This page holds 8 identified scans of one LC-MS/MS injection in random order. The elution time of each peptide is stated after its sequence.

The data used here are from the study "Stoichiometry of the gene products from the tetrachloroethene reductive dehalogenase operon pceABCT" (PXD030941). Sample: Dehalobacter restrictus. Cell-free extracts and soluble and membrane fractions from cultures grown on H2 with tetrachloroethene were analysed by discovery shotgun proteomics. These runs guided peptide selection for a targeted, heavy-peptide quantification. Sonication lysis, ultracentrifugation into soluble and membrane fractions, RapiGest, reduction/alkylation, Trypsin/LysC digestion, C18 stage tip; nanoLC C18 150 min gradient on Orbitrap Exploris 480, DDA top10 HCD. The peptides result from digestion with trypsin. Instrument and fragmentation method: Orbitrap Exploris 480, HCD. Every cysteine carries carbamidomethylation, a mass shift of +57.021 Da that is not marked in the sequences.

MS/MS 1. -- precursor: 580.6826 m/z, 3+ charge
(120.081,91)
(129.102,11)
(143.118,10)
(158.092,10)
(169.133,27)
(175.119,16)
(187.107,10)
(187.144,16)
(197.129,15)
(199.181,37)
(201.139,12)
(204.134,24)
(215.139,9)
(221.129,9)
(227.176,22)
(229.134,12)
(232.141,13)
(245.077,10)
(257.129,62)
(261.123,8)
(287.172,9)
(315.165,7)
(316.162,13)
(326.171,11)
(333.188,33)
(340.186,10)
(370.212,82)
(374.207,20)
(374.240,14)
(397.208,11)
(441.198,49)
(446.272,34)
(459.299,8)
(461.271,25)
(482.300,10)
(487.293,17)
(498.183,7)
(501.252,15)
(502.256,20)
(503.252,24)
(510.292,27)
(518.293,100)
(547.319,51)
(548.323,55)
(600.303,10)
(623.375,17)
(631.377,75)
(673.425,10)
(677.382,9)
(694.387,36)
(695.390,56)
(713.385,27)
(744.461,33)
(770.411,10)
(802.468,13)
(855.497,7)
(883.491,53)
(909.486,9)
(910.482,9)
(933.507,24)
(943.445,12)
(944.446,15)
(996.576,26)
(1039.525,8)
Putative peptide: IPYIPELGIILGSGLGK
Estimated confidence: 0.99
Peak labels: y1-H2O at 129.10 | y2-NH3 at 187.11 | y2 at 204.13 | int. LGSG at 315.17 | int. IPE at 340.19 | b3 at 374.21 | y4 at 374.24 | int. PELG at 397.21 | a4 at 459.30 | y5 at 461.27 | b4 at 487.29 | int. YIPE at 503.25 | int. PELGI at 510.29 | y6 at 518.29 | int. PYIPE at 600.30 | int. PELGII at 623.38 | y7 at 631.38 | b6 at 713.39 | y8 at 744.46 | a8 at 855.50 | b8 at 883.49 | b9 at 996.58
Eluted at 78.3 min

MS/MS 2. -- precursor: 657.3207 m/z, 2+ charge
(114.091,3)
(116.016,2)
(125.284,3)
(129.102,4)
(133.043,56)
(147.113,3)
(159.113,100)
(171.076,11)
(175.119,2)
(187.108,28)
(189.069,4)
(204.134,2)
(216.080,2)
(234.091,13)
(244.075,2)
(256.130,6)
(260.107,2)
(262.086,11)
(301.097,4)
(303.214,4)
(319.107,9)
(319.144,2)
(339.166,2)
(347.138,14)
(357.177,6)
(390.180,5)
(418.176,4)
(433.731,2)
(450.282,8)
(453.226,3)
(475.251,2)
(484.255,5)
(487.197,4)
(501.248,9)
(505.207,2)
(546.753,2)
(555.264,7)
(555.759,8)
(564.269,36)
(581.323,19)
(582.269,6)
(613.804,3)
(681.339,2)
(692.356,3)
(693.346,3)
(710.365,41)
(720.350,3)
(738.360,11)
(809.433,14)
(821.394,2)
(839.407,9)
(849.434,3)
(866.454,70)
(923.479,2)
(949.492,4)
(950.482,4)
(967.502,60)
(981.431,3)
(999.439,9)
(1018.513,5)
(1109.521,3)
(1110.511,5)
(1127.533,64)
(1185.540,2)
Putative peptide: SVCTGVEMFRK
Estimated confidence: 0.99
Peak labels: y1-H2O at 129.10 | imm(C(cam)) at 133.04 | y1 at 147.11 | a2 at 159.11 | b2 at 187.11 | int. CT-CO at 234.09 | int. CT-H2O at 244.08 | int. VC at 260.11 | int. CT at 262.09 | int. CTG-H2O at 301.10 | y2 at 303.21 | int. CTG at 319.11 | a3 at 319.14 | b3 at 347.14 | int. VCTG at 418.18 | y7²⁺ at 433.73 | y3 at 450.28 | y8-H2O²⁺ at 475.25 | y8²⁺ at 484.26 | b5-H2O at 487.20 | b5 at 505.21 | y9-H2O²⁺ at 555.26 | y9-NH3²⁺ at 555.76 | y9²⁺ at 564.27 | y4 at 581.32 | y10²⁺ at 613.80 | y5-H2O at 692.36 | y5 at 710.37 | y6 at 809.43 | y7-NH3 at 849.43 | y7 at 866.45 | y8-H2O at 949.49 | y8-NH3 at 950.48 | y8 at 967.50 | y9-H2O at 1109.52 | y9-NH3 at 1110.51 | y9 at 1127.53
Eluted at 49.3 min

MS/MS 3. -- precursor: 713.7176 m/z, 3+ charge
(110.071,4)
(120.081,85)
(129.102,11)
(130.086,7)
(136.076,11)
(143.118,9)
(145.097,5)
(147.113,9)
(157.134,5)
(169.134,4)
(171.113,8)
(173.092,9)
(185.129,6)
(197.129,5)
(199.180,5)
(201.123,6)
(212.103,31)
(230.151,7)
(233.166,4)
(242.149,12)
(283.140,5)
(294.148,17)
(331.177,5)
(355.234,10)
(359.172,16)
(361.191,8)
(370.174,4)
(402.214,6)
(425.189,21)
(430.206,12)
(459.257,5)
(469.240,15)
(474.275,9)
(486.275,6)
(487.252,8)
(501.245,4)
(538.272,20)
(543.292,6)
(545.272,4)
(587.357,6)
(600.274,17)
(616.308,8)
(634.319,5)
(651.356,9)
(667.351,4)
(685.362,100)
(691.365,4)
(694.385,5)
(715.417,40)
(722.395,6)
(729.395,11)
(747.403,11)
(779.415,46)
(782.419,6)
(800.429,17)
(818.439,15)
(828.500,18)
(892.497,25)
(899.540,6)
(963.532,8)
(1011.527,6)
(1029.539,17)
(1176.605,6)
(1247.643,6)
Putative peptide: ATGTGVFIAPNFALGAILMM(ox)K
Estimated confidence: 0.95
Peak labels: imm(F) at 120.08 | y1-H2O at 129.10 | y1-NH3 at 130.09 | int. LG-CO at 143.12 | a2 at 145.10 | y1 at 147.11 | int. IA-CO at 157.13 | int. LG at 171.11 | b2 at 173.09 | int. IA at 185.13 | b3-H2O at 212.10 | y2-CH4SO at 230.15 | int. ALG at 242.15 | int. APN at 283.14 | y2 at 294.15 | int. LGAI at 355.23 | int. PNF at 359.17 | y3-CH4SO at 361.19 | b5-H2O at 370.17 | y3 at 425.19 | int. APNF at 430.21 | a6 at 459.26 | b6-H2O at 469.24 | y4-CH4SO at 474.28 | b6 at 487.25 | y4 at 538.27 | int. PNFAL at 543.29 | y5-CH4SO at 587.36 | b7-H2O at 616.31 | b7 at 634.32 | y5 at 651.36 | y7-CH4SO at 715.42 | y6 at 722.40 | b8-H2O at 729.40 | b8 at 747.40 | y7 at 779.42 | b9-H2O at 800.43 | b9 at 818.44 | y8-CH4SO at 828.50 | y8 at 892.50 | y9-CH4SO at 899.54 | y9 at 963.53 | b11-H2O at 1011.53 | b11 at 1029.54 | b12 at 1176.61 | b13 at 1247.64
Eluted at 77.6 min

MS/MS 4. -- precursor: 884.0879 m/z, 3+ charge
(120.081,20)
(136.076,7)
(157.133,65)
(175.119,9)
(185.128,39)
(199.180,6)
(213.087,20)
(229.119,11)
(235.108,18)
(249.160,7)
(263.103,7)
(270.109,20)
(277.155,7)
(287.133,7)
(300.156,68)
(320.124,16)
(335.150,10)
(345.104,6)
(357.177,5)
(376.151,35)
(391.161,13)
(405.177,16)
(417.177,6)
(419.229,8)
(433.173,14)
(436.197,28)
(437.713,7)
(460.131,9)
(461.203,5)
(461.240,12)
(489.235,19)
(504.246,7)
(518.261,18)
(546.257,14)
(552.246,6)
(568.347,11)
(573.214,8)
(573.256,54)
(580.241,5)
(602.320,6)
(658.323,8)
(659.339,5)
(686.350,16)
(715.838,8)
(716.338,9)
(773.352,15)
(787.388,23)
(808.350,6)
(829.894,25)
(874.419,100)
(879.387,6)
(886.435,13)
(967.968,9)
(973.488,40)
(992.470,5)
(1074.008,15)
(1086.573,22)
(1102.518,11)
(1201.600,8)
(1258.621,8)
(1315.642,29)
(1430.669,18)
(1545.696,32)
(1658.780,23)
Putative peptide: ALDFGPDYIIDDGGDLVSTIHTCR
Estimated confidence: 0.99
Peak labels: imm(F) at 120.08 | imm(Y) at 136.08 | a2 at 157.13 | y1 at 175.12 | b2 at 185.13 | int. PD at 213.09 | int. LD at 229.12 | int. DF-CO at 235.11 | int. YI-CO at 249.16 | int. DF at 263.10 | int. GPD at 270.11 | int. YI at 277.16 | y4²⁺ at 287.13 | b3 at 300.16 | int. DFG at 320.12 | y2 at 335.15 | int. DDGG at 345.10 | int. PDY at 376.15 | int. DFGP at 417.18 | int. GPDY at 433.17 | y3 at 436.20 | y7²⁺ at 437.71 | int. PDYI at 489.24 | b5 at 504.25 | y4 at 573.26 | int. PDYII at 602.32 | y12²⁺ at 658.32 | y13²⁺ at 715.84 | y13²⁺ 13C at 716.34 | y14²⁺ at 773.35 | y6 at 787.39 | y15²⁺ at 829.89 | y7 at 874.42 | b8 at 879.39 | y16²⁺ at 886.44 | y17²⁺ at 967.97 | y8 at 973.49 | b9 at 992.47 | y19²⁺ at 1074.01 | y9 at 1086.57 | y20²⁺ at 1102.52 | y10 at 1201.60 | y11 at 1258.62 | y12 at 1315.64 | y13 at 1430.67 | y14 at 1545.70 | y15 at 1658.78
Eluted at 71.1 min

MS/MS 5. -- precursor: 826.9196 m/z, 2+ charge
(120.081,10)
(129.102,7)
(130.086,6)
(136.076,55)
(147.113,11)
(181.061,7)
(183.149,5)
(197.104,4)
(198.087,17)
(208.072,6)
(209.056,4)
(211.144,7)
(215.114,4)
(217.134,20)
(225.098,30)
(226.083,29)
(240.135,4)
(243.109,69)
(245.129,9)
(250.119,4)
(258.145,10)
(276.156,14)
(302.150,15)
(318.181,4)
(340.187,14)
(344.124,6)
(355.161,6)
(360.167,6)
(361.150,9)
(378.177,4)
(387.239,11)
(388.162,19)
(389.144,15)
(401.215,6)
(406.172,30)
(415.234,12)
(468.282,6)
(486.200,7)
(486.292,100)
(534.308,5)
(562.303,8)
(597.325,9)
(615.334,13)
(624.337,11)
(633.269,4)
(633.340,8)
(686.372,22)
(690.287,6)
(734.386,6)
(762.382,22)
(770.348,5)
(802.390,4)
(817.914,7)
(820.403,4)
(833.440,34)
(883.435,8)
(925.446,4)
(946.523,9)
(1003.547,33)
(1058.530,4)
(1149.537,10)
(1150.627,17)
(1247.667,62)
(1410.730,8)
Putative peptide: QNYPFGLFAEPLEK
Estimated confidence: 0.99
Peak labels: imm(F) at 120.08 | y1-H2O at 129.10 | y1-NH3 at 130.09 | imm(Y) at 136.08 | y1 at 147.11 | int. PL-CO at 183.15 | int. PL at 211.14 | a2 at 215.11 | int. PF-CO at 217.13 | b2-H2O at 225.10 | b2-NH3 at 226.08 | b2 at 243.11 | int. PF at 245.13 | y2-H2O at 258.15 | y2 at 276.16 | int. PFG at 302.15 | int. FGL at 318.18 | int. EPL at 340.19 | a3 at 378.18 | b3-H2O at 388.16 | b3-NH3 at 389.14 | b3 at 406.17 | int. PFGL at 415.23 | y4-H2O at 468.28 | b4-NH3 at 486.20 | y4 at 486.29 | int. PFGLF at 562.30 | y5-H2O at 597.33 | y5 at 615.33 | y11²⁺ at 624.34 | b5-NH3 at 633.27 | int. PFGLFA at 633.34 | y6 at 686.37 | b6-NH3 at 690.29 | b7-H2O at 802.39 | prec-H2O²⁺ at 817.91 | b7 at 820.40 | y7 at 833.44 | y8 at 946.52 | y9 at 1003.55 | b10-H2O at 1149.54 | y11 at 1247.67 | y12 at 1410.73
Eluted at 71.2 min

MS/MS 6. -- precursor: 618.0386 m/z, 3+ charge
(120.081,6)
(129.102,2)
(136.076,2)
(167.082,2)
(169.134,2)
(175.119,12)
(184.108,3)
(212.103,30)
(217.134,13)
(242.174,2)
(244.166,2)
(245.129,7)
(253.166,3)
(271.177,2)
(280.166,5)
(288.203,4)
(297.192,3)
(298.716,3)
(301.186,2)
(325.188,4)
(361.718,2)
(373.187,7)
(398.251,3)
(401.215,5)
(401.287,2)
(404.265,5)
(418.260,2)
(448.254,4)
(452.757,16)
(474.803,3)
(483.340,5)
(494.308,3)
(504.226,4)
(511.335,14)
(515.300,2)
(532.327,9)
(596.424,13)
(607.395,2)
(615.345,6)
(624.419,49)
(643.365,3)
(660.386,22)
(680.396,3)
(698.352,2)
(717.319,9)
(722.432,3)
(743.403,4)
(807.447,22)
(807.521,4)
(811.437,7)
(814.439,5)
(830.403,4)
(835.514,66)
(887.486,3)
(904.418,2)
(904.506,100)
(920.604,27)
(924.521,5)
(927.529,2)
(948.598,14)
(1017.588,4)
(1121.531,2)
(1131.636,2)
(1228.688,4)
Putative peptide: LRQLIPNIPFQMLIR
Estimated confidence: 0.99
Peak labels: imm(F) at 120.08 | y1 at 175.12 | int. PN-CO at 184.11 | int. PN at 212.10 | int. PF-CO at 217.13 | int. PF at 245.13 | b2-NH3 at 253.17 | y2-NH3 at 271.18 | y2 at 288.20 | int. IPN at 325.19 | int. PFQ at 373.19 | b3 at 398.25 | y3 at 401.29 | b7²⁺ at 418.26 | y7²⁺ at 452.76 | b8²⁺ at 474.80 | a4 at 483.34 | b4-NH3 at 494.31 | int. PFQM at 504.23 | b4 at 511.34 | y4-NH3 at 515.30 | y4 at 532.33 | a5 at 596.42 | b5-NH3 at 607.40 | b5 at 624.42 | y5-NH3 at 643.37 | y5 at 660.39 | y6 at 807.45 | a7 at 807.52 | b7 at 835.51 | y7-NH3 at 887.49 | y7 at 904.51 | a8 at 920.60 | b8 at 948.60 | y8 at 1017.59 | y9 at 1131.64 | y10 at 1228.69
Eluted at 73.5 min

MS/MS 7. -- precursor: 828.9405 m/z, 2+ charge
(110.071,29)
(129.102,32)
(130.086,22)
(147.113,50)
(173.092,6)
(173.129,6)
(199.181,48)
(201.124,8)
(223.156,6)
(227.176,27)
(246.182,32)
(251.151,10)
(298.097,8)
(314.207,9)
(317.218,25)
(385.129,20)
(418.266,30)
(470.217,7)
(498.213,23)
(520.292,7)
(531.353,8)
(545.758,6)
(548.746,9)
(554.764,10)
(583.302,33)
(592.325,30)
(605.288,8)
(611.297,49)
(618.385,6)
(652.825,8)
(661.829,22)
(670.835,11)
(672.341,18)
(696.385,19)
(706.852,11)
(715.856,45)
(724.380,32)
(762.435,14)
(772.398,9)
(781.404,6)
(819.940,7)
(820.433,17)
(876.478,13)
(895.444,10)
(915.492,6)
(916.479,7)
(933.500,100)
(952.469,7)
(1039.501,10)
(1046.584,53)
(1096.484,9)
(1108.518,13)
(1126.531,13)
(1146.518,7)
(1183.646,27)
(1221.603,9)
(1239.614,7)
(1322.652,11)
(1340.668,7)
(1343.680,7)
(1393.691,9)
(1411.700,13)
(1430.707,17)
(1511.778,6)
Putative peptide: LISCHLGNGSSLTAVK
Estimated confidence: 0.99
Peak labels: imm(H) at 110.07 | y1-H2O at 129.10 | y1-NH3 at 130.09 | y1 at 147.11 | int. TA at 173.09 | int. IS-CO at 173.13 | a2 at 199.18 | int. IS at 201.12 | int. HL-CO at 223.16 | b2 at 227.18 | y2 at 246.18 | int. HL at 251.15 | int. CH at 298.10 | b3 at 314.21 | y3 at 317.22 | int. SCH at 385.13 | y4 at 418.27 | int. ISCH at 498.21 | y5 at 531.35 | b11-H2O²⁺ at 554.76 | a5 at 583.30 | y12²⁺ at 592.33 | b5 at 611.30 | y6 at 618.39 | b13-H2O²⁺ at 661.83 | b13²⁺ at 670.84 | y13²⁺ at 672.34 | a6 at 696.39 | y14-H2O²⁺ at 706.85 | y14²⁺ at 715.86 | b6 at 724.38 | y8 at 762.44 | y15²⁺ at 772.40 | b7 at 781.40 | prec-H2O²⁺ at 819.94 | prec-NH3²⁺ at 820.43 | y9 at 876.48 | b8 at 895.44 | y10-H2O at 915.49 | y10-NH3 at 916.48 | y10 at 933.50 | b9 at 952.47 | b10 at 1039.50 | y11 at 1046.58 | b11-H2O at 1108.52 | b11 at 1126.53 | y12 at 1183.65 | b12-H2O at 1221.60 | b12 at 1239.61 | b13-H2O at 1322.65 | b13 at 1340.67 | y13 at 1343.68 | b14-H2O at 1393.69 | b14 at 1411.70 | y14 at 1430.71
Eluted at 50.7 min

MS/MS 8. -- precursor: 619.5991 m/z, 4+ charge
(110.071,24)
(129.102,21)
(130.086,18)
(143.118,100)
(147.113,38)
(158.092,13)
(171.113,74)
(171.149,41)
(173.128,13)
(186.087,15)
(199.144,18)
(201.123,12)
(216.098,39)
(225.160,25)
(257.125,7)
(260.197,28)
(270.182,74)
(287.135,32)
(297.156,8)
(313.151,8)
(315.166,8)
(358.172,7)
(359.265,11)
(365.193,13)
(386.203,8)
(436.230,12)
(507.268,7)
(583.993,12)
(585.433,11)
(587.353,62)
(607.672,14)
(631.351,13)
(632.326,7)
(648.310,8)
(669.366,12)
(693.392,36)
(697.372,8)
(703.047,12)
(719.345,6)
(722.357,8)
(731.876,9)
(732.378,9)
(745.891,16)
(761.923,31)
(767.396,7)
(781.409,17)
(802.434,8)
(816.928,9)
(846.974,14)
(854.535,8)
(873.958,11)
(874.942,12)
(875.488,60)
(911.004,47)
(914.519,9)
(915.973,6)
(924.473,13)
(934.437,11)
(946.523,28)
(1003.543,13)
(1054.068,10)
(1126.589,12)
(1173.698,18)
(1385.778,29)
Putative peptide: GLVVTNAAGGIHPDYRPGDLIVIK
Estimated confidence: 0.99
Peak labels: imm(H) at 110.07 | y1-H2O at 129.10 | y1-NH3 at 130.09 | a2 at 143.12 | y1 at 147.11 | int. NA-CO at 158.09 | b2 at 171.11 | int. VV-CO at 171.15 | int. VT-CO at 173.13 | int. NA at 186.09 | int. VV at 199.14 | int. VT at 201.12 | int. TN at 216.10 | int. NAA at 257.13 | y2 at 260.20 | b3 at 270.18 | int. TNA at 287.14 | int. VTN-H2O at 297.16 | int. VTN at 315.17 | int. TNAA at 358.17 | y3 at 359.27 | int. GGIH at 365.19 | int. VTNA at 386.20 | y16³⁺ at 583.99 | y5 at 585.43 | y10²⁺ at 587.35 | y17³⁺ at 607.67 | y18³⁺ at 631.35 | y19³⁺ at 669.37 | y12²⁺ at 693.39 | y20³⁺ at 703.05 | y13²⁺ at 761.92 | y15²⁺ at 846.97 | y8 at 854.54 | y16²⁺ at 875.49 | y17²⁺ at 911.00 | y18²⁺ at 946.52 | y19²⁺ at 1003.54 | y20²⁺ at 1054.07 | y10 at 1173.70 | y12 at 1385.78
Eluted at 62.7 min